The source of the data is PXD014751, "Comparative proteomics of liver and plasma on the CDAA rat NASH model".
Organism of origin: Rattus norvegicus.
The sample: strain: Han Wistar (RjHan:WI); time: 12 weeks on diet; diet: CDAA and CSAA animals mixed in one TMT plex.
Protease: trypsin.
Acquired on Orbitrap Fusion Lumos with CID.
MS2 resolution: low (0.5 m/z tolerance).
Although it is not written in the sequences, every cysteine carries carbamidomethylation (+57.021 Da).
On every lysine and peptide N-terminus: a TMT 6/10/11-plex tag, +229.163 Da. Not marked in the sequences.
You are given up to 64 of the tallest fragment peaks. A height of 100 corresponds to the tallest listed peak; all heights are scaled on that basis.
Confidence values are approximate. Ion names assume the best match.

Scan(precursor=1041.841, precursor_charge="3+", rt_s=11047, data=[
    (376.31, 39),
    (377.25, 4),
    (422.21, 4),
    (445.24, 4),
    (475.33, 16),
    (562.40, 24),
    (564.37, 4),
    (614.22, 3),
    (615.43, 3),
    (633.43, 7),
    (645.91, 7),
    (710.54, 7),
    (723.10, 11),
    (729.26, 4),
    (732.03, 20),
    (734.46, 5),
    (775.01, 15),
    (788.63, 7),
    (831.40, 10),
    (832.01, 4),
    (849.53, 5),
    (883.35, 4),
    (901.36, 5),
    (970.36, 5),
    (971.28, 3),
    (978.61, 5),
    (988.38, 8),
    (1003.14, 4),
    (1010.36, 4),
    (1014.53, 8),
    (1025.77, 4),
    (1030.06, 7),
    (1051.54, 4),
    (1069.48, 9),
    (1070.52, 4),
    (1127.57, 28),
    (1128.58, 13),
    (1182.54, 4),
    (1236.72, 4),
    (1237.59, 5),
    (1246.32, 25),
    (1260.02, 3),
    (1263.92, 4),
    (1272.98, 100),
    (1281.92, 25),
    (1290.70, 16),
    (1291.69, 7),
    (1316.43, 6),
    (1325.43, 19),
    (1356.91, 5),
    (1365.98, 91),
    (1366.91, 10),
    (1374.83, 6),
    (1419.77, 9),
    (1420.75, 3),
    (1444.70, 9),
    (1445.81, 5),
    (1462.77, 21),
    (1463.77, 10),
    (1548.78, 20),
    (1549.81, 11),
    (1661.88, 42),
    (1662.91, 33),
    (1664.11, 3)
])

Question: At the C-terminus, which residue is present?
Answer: Lysine, K.

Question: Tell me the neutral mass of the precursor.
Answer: A neutral mass of 3122.501 Da follows from (m/z − 1.00728) × 3.

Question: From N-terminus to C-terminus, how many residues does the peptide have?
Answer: Peptide length = 23 residues.

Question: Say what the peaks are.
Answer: y1 +K = 376.31, y2 +V = 475.33, y3 +S = 562.40, y4 +A = 633.43, y5 +T = 734.46, y6 +D = 849.53, y7 +E = 978.61, y9 +EE = 1236.72, y11 +PE = 1462.77, y11 2+ = 732.03, y12 2+ +L = 788.63, b2 +SQ = 445.24, b7 = 1014.53, b8 +I = 1127.57, b9 +Y = 1290.70, b10 +E = 1419.77, b11 +E = 1548.78, b11 2+ = 775.01, b12 +L = 1661.88, b12 2+ = 831.40, b19 2+ = 1246.32, b20 2+ +A = 1281.92, b21 2+ +S = 1325.43, b22 2+ +V = 1374.83, y11-H2O 2+ = 723.10, b20-H2O 2+ = 1272.98, b22-H2O 2+ = 1365.98, y1 13C = 377.25, b8 13C = 1128.58, b10 13C = 1420.75, y11 13C = 1463.77, b11 13C = 1549.81, b12 13C = 1662.91

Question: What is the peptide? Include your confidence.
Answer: SQPIDDEIYEELPEEEEDTASVK
Match confidence: 99%
Runners-up: none

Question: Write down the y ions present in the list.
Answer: y1, y2, y3, y4, y5, y6, y7, y9, y11 and y12.

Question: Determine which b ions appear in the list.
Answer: b2, b7, b8, b9, b10, b11, b12, b19, b20, b21 and b22.